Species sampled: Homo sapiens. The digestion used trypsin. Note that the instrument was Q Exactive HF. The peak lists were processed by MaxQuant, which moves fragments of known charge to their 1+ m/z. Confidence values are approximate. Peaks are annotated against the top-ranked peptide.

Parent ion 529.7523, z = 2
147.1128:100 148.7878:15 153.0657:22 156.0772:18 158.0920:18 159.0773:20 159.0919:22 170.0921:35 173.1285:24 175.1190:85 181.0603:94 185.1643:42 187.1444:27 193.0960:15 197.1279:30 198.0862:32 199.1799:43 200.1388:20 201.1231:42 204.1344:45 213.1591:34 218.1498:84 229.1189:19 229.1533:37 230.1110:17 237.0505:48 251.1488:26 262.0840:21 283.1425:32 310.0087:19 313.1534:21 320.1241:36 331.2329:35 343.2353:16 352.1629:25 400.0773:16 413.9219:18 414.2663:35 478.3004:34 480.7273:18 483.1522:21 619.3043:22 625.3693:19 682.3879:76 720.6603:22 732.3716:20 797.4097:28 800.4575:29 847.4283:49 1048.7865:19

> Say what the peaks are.
147.1128: y1
218.1498: y2
682.3879: y6
201.1231: y2-NH3
320.1241: internal DGF
331.2329: y3
478.3004: y4
198.0862: b2-CH4SO
797.4097: y7
352.1629: internal GFF
262.0840: b2
200.1388: y2-H2O
625.3693: y5

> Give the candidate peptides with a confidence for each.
{"NM(ox)DGFFIAK": "99%"}

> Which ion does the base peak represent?
Peak at m/z 147.1128, assigned y1: the last residue (K), charge 1+.

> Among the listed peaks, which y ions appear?
y1, y2, y3, y4, y5, y6 and y7.

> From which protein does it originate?
28S rRNA (cytosine(4447)-C(5))-methyltransferase (NOP2, P46087), residues 575 to 583.